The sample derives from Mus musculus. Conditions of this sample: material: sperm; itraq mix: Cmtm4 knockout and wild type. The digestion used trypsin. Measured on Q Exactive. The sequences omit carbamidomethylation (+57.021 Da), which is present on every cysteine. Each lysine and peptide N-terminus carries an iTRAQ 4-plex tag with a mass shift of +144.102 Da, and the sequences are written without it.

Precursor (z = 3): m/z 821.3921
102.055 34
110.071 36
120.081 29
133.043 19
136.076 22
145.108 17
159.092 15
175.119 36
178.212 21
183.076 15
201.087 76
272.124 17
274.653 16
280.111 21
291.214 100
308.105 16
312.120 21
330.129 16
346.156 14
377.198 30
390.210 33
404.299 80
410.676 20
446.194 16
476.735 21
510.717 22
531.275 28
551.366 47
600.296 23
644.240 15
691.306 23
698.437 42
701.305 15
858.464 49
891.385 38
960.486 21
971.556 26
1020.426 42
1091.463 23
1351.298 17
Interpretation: MTPGCEAEAEAEALCFFIK, 0.99
Modified residues: only the fixed ones; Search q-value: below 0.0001
Fragment assignments: 291.214: y1; 404.299: y2; 551.366: y3; 698.437: y4; 858.464: y5; 971.556: y6; 377.198: b2; 531.275: b4; 691.306: b5; 891.385: b7; 1020.426: b8; 1091.463: b9; 183.076: int(EA-H2O); 201.087: int(EA); 272.124: int(AEA); 280.111: int(CF-CO); 308.105: int(CF); 312.120: int(EAE-H2O); 330.129: int(EAE); 644.240: int(PGCEAE); 102.055: E immonium; 120.081: F immonium; 133.043: C(cam) immonium; 145.108: cleaved tag